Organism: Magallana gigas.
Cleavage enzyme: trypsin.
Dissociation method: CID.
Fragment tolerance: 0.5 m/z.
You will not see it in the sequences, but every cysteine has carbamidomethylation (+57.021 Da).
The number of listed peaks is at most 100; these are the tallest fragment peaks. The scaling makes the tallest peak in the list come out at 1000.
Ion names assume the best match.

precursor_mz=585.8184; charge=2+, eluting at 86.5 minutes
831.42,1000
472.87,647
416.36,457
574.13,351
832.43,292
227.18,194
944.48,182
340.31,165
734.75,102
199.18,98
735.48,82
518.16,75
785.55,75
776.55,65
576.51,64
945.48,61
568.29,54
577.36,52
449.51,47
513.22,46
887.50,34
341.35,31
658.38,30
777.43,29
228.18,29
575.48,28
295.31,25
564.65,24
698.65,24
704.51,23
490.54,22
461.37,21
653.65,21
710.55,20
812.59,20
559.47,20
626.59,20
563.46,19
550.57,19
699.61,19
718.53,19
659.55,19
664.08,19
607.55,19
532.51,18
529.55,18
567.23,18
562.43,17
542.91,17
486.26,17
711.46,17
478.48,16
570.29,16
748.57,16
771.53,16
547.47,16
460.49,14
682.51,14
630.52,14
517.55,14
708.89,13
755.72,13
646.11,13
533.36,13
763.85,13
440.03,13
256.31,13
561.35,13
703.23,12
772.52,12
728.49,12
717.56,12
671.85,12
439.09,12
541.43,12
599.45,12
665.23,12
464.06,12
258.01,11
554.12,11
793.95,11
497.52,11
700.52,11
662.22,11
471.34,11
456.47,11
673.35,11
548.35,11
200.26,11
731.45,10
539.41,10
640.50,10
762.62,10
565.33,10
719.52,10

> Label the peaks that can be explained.
- 831.42: y7
- 472.87: y8(2+)
- 416.36: y7(2+)
- 574.13: y5
- 832.43: y7 M+1
- 227.18: b2
- 944.48: y8
- 340.31: b3
- 199.18: a2
- 945.48: y8 M+1
- 461.37: y4
- 710.55: b6

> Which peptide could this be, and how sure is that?
LILPCINGDR 99%